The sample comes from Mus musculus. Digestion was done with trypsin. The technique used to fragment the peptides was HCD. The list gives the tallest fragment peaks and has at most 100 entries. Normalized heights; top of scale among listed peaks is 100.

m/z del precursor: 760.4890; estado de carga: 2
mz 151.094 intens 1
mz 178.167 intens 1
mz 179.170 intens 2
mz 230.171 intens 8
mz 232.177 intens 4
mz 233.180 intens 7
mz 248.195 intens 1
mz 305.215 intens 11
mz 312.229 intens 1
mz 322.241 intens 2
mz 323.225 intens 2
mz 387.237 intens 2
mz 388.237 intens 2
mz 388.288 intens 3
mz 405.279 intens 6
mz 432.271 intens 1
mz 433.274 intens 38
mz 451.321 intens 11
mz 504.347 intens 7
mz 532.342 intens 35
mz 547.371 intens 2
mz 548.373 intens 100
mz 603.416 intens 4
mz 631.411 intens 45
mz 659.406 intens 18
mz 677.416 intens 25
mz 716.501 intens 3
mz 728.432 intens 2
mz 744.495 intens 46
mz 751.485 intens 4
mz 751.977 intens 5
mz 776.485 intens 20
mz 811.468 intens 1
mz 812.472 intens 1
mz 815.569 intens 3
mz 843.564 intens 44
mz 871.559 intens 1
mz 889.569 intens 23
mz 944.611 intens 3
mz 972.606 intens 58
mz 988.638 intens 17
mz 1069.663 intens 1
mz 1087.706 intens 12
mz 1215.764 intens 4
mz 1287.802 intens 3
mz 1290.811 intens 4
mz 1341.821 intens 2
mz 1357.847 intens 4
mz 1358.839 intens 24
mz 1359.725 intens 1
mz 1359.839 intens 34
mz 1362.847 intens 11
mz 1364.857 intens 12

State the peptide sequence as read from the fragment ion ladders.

The precursor, m/z 760.4890 with charge state 2+, has neutral mass 1518.963 Da.

Take water plus a proton (19.018) as the start and read the y series from the C-terminus:
y1 451.321: +432.303 = K(+304.21)
y2 548.373: +97.052 = P
y3 677.416: +129.043 = E
y4 776.485: +99.069 = V
y5 889.569: +113.084 = L/I
y6 988.638: +99.069 = V
y7 1087.706: +99.068 = V
Spacing between the final y ion and MH+: 432.26 = Q with the terminal +304.21

b series | from N-terminus | start H+ (1.007):
b1 433.274: +432.267 = Q with the terminal +304.21
b2 532.342: +99.068 = V
b3 631.411: +99.069 = V
b4 744.495: +113.084 = L/I
b5 843.564: +99.069 = V
b6 972.606: +129.042 = E
b7 1069.663: +97.057 = P
MH+ - H2O - last b ion: 432.30 = K(+304.21)

Record: peptide [TMTpro]-QVVLVEPK[TMTpro], matched; mass 1518.963 Da, calculated. The mass differences alone cannot distinguish L from I.

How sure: secure
Fragment matches: 305.215 -> intact tag | 312.229 -> internal VVL | 405.279 -> a1 | 433.274 -> b1 | 451.321 -> y1 | 504.347 -> a2 | 532.342 -> b2 | 548.373 -> y2 | 603.416 -> a3 | 631.411 -> b3 | 659.406 -> y3-H2O | 677.416 -> y3 | 716.501 -> a4 | 744.495 -> b4 | 751.485 -> prec-H2O^2+ | 751.977 -> prec-NH3^2+ | 776.485 -> y4 | 815.569 -> a5 | 843.564 -> b5 | 871.559 -> y5-H2O | 889.569 -> y5 | 944.611 -> a6 | 972.606 -> b6 | 988.638 -> y6 | 1069.663 -> b7 | 1087.706 -> y7